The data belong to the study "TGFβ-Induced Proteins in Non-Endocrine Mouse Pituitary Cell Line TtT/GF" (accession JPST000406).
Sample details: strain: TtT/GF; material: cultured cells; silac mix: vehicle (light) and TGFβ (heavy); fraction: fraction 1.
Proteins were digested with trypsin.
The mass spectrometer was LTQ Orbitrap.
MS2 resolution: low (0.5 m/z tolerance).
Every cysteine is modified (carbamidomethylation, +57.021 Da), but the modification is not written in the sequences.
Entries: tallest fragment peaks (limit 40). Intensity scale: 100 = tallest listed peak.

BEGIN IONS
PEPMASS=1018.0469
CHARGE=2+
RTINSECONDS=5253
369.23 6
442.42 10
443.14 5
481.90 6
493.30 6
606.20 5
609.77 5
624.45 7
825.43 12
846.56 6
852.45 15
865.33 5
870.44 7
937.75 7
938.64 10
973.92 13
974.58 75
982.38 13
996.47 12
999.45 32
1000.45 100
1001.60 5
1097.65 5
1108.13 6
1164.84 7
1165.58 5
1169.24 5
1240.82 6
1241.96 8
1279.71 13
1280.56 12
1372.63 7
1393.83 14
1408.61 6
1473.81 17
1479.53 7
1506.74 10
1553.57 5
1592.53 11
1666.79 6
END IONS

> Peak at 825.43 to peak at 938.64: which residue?
The spacing comes out at 113.21. That corresponds to leucine or isoleucine (L/I), residue mass 113.08.

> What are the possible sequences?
{"ELGQTLIDGGILDDIISEK[+6.0201]": "99%"}

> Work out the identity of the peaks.
  369.23 y3+ +SEK[+6.0201]
  825.43 y7+
  938.64 y8+ +L
  1165.58 y11+ +GGI
  1393.83 y13+ +ID
  1506.74 y14+ +L
  870.44 b8+
  1097.65 b11+ +GGI
  1553.57 b15+
  1666.79 b16+ +I
  624.45 b6-H2O+
  852.45 b8-H2O+

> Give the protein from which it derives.
Utrophin (Utrn, E9Q6R7), residues 1292 to 1310.

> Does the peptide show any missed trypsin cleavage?
No missed cleavages.